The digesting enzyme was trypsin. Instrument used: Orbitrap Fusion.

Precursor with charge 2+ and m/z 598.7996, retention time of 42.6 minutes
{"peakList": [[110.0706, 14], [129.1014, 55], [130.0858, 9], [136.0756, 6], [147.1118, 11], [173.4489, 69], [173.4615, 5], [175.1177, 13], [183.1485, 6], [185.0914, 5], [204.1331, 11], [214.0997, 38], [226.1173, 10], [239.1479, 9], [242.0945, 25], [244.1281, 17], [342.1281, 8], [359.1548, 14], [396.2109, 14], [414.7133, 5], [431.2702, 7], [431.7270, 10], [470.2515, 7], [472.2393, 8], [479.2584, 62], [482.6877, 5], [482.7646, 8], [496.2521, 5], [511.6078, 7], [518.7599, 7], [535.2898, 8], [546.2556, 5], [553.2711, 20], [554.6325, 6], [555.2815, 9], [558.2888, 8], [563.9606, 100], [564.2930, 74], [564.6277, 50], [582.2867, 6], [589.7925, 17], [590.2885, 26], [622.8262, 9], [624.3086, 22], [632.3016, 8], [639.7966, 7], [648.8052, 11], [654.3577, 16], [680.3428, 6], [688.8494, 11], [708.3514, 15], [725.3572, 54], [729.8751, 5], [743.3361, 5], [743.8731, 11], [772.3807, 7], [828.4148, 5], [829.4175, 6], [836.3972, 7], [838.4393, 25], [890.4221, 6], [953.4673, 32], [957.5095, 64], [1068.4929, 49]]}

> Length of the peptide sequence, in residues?
Peptide length = 10 residues.

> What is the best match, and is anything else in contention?
KDDLTASYQR (near certain, 99%)

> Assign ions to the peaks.
mz,ion
725.3572,y6
1068.4929,y9
953.4673,y8
590.2885,parent-NH3^2
838.4393,y7
624.3086,y5
553.2711,y4
244.1281,b2
589.7925,parent-H2O^2
359.1548,b3
175.1177,y1
226.1173,b2-H2O
555.2815,b5-H2O
472.2393,b4
342.1281,b3-NH3
136.0756,imm Y

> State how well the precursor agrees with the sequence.
The error is +1.1 ppm, given a calculated m/z of 598.7989.

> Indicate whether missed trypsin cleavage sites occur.
The chain stayed uncut after K1, which makes 1.